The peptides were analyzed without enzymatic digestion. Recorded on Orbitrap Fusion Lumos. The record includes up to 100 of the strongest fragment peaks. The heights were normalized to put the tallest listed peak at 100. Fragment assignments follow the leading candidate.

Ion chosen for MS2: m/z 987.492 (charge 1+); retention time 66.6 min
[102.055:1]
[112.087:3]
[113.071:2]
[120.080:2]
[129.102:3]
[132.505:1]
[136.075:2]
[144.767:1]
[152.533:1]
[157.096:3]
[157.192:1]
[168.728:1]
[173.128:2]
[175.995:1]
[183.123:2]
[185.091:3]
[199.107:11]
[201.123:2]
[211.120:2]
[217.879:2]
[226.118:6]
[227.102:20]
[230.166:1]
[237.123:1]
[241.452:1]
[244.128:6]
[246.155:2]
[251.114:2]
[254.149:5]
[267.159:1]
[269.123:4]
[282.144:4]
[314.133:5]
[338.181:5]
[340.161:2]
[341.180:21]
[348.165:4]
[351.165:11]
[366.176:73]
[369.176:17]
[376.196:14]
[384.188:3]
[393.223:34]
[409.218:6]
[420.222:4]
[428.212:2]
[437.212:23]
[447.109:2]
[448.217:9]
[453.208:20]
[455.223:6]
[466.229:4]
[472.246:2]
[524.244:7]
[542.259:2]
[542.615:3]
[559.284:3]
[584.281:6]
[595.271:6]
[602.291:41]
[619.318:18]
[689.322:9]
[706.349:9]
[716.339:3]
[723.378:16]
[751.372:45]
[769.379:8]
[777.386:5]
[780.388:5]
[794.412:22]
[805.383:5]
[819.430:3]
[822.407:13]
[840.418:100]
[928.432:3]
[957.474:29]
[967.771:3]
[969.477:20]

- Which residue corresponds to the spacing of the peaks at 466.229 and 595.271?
  The interval measures 129.042 and matches glutamate (E), residue mass 129.043.

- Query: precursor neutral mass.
  986.485 Da, obtained as 1 × (m/z − 1.00728).

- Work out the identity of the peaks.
  237.123 (y2 +AF) | 393.223 (y3 +R) | 619.318 (y5 +PE) | 706.349 (y6 +S) | 819.430 (y7 +I) | 282.144 (b3 +[-17.0265]-QGI) | 369.176 (b4 +S) | 466.229 (b5 +P) | 595.271 (b6 +E) | 751.372 (b7 +R) | 822.407 (b8 +A) | 602.291 (y5-NH3) | 689.322 (y6-NH3) | 351.165 (b4-H2O) | 448.217 (b5-H2O) | 805.383 (b8-NH3) | 254.149 (a3) | 341.180 (a4) | 723.378 (a7) | 794.412 (a8) | 969.477 (parent-H2O) | 314.133 (int(SPE)) | 102.055 (imm E) | 112.087 (imm R-NH3) | 120.080 (imm F)

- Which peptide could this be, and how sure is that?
  [-17.0265]-QGISPERAF, probability 0.99